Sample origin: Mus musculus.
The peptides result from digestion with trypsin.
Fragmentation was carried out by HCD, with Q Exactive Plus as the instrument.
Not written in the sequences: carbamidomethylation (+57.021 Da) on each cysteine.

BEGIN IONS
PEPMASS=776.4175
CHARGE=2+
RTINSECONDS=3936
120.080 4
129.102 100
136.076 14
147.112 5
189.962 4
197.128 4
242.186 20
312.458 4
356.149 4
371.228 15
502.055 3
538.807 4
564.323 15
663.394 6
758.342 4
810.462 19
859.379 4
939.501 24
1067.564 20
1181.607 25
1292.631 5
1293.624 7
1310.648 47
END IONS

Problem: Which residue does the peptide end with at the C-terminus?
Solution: Residue: lysine (K).

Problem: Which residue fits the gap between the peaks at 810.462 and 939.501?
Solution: The separation is 129.039, consistent with glutamate (E) at residue mass 129.043.

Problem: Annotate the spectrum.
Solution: y1 +K 147.112, y4 +NFR 564.323, y5 +V 663.394, y6 +F 810.462, y7 +E 939.501, y8 +Q 1067.564, y9 +N 1181.607, y10 +E 1310.648, b2 +LK 242.186, b3 +E 371.228, y1-H2O 129.102, y10-H2O 1292.631, y10-NH3 1293.624, F immonium 120.080

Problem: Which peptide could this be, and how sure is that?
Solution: LKENQEFVNFRK
Estimated confidence: 0.99

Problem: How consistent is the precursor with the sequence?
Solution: The mass error is -0.1 ppm, as the calculated m/z is 776.4175.